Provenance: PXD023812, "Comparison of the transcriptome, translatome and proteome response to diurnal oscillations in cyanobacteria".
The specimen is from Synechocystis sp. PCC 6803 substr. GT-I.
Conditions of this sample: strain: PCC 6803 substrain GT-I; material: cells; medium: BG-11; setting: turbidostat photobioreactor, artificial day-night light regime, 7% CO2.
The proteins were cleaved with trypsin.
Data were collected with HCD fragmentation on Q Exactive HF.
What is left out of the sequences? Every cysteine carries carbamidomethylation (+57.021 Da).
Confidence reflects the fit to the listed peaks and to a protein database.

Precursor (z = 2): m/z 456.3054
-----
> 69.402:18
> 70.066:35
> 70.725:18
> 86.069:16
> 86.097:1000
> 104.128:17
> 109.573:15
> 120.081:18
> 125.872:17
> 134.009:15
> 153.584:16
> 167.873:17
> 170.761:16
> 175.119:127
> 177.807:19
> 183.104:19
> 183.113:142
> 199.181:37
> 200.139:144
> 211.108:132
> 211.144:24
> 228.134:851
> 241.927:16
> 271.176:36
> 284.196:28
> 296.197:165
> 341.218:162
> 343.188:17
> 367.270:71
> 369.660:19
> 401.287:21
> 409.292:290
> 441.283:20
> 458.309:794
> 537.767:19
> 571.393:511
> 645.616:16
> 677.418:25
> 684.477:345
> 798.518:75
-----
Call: LNLLGLIR (very high, 99%)
Modified residues: none | Theoretical neutral mass: 910.5964 Da | Backbone bonds with an ion: 6 of 7 | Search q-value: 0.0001 | Species: Synechocystis sp. | Observed mass: 910.596 Da
Fragment matches: [(86.097, "imm L/I"), (175.119, "y1"), (200.139, "a2"), (211.108, "b2-17"), (228.134, "b2"), (271.176, "y2-17"), (284.196, "LLG internal"), (341.218, "b3"), (401.287, "y3"), (441.283, "y4-17"), (458.309, "y4"), (571.393, "y5"), (684.477, "y6"), (798.518, "y7")]